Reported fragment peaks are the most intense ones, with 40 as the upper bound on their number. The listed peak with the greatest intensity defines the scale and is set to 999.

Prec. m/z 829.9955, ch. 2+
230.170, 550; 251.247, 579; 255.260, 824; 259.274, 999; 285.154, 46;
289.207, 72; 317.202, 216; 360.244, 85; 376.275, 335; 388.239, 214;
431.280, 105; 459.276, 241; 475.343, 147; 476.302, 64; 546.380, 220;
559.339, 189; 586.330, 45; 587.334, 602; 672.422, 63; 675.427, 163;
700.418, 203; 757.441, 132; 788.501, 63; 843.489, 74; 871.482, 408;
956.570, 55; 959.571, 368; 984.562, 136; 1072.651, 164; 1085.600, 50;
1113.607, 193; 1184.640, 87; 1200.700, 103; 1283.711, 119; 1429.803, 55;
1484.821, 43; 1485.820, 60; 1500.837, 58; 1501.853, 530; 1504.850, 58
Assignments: y1 376.275, y2 475.343, y3 546.380, y4 675.427, y5 788.501, y7 959.571, y8 1072.651, b1 317.202, b2 388.239, b3 459.276, b4 587.334, b5 700.418, b6 757.441, b7 871.482, b8 984.562, b9 1113.607, b10 1184.640, b11 1283.711, a1 289.207, a2 360.244, a3 431.280, a4 559.339, a5 672.422, a7 843.489, a8 956.570, IGN internal 285.154, tag ion 230.170
Putative IDs:
#1 (+229.16)-SAAQIGNIEAVK(+229.16): very high
Elemental formula: C67[13C]8H129N17[15N]2O22 | Monoisotopic mass: 1657.9769 Da | Share of listed intensity explained: 60% | Bonds covered: 11 of 11 | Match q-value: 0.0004 | Taxon: Mytilus galloprovincialis | Precursor neutral mass: 1657.976 Da | Order taken from the database: none

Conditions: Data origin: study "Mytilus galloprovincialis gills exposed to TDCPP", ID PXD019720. The biological material was derived from Mytilus galloprovincialis. Recorded for this sample: run type: fraction series; material: gills; mixed conditions: control, solvent control (acetone) and TDCPP 10 µg/L at 7 and 28 days; extract: high pH reversed-phase peptide fraction; fraction: fraction 5. The protein sample was treated with trypsin for digestion. Which instrument? LTQ Orbitrap Elite.